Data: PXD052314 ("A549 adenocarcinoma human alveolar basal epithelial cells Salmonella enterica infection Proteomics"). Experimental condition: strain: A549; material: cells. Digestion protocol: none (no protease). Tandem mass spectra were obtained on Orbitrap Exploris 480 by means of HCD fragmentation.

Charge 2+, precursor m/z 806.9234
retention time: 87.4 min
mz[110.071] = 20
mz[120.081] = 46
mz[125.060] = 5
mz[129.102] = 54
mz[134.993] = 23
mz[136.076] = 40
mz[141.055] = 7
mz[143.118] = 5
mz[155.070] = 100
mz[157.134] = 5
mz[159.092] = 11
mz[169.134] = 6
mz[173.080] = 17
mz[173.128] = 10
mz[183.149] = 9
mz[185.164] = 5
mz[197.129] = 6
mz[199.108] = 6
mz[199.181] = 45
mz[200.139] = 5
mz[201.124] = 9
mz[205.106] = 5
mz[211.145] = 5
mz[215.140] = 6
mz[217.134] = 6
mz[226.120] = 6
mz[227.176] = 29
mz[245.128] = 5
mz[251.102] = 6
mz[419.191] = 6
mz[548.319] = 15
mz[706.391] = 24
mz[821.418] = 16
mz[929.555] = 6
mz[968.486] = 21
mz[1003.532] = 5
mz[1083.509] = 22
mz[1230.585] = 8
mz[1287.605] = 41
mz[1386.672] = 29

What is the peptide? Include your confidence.
LIVGFDFDGTPRLY
Match probability: 0.99
Alternatives: none found

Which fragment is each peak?
y4 548.319, y6 706.391, y7 821.418, y8 968.486, y9 1083.509, y10 1230.585, y11 1287.605, y12 1386.672, b2 227.176, a2 199.181, int. TP 199.108, int. VGFD 419.191, immonium F 120.081, immonium Y 136.076

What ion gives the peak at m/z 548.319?
The m/z 548.319 peak is y4, meaning the last 4 residues (PRLY), charge 1+.

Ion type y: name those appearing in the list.
y4, y6, y7, y8, y9, y10, y11 and y12.